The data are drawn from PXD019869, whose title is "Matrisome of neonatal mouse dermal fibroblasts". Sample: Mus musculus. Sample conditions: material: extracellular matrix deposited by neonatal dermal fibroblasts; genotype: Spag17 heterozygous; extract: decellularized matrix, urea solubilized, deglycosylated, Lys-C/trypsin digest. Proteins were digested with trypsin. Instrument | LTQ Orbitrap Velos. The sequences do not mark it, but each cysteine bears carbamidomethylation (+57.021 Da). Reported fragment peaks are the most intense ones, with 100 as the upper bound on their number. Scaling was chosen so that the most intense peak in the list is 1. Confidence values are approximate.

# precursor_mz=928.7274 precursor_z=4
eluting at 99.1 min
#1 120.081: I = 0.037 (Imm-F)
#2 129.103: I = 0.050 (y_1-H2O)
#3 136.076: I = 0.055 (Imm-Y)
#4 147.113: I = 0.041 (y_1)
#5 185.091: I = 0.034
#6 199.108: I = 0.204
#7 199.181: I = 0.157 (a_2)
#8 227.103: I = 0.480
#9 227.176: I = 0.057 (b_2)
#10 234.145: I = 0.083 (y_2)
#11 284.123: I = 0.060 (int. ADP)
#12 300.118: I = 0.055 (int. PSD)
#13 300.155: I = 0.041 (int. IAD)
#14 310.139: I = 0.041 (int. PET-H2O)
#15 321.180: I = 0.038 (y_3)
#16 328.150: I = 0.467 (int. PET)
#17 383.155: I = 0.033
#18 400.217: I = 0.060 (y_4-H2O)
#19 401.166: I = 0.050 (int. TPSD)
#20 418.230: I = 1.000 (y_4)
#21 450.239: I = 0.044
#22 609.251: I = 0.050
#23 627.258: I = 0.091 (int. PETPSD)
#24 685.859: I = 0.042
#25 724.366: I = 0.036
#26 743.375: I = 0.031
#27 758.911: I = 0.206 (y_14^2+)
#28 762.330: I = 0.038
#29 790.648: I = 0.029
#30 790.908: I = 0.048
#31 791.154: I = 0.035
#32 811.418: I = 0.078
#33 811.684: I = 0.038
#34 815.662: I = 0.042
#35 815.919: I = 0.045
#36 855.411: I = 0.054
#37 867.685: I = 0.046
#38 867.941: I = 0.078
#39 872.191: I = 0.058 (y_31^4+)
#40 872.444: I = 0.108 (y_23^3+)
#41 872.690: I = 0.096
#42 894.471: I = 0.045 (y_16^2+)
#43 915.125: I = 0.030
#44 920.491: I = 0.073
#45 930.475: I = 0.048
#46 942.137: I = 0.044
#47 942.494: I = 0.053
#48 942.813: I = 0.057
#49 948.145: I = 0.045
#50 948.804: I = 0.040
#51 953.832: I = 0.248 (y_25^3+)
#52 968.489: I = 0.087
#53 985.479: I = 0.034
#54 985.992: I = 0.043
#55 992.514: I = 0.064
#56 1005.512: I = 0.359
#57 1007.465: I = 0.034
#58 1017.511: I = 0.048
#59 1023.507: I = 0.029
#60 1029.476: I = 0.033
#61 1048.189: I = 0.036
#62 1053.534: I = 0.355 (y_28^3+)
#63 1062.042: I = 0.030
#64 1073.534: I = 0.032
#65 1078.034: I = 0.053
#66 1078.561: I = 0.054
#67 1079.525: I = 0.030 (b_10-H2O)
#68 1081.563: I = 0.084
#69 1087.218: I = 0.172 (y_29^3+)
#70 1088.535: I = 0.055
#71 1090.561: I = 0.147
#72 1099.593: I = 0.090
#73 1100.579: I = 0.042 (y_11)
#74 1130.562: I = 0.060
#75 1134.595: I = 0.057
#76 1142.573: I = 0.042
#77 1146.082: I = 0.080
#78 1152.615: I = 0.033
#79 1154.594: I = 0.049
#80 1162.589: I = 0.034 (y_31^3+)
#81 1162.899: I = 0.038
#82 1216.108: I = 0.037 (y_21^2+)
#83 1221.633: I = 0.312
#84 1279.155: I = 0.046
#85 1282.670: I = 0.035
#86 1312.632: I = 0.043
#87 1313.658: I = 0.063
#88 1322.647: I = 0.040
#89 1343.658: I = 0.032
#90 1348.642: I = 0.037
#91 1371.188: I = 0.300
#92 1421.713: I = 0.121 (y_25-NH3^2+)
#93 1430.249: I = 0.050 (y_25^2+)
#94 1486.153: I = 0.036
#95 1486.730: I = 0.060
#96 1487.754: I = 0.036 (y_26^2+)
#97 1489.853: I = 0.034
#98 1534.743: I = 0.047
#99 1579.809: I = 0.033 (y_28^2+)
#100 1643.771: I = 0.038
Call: LLPETPSDPFAIWQITDRDYRPQVGVIADPSSK
Conf.: probable
Other candidates: nothing close
Mass error: -3.8 ppm
Matched intensity: 45%
Bonds covered: 14 of 32
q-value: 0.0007
From protein: Collagen alpha-1(XII) chain (Col12a1, Q60847)
Protein's organism: Mus musculus
Neutral mass: 3710.880 Da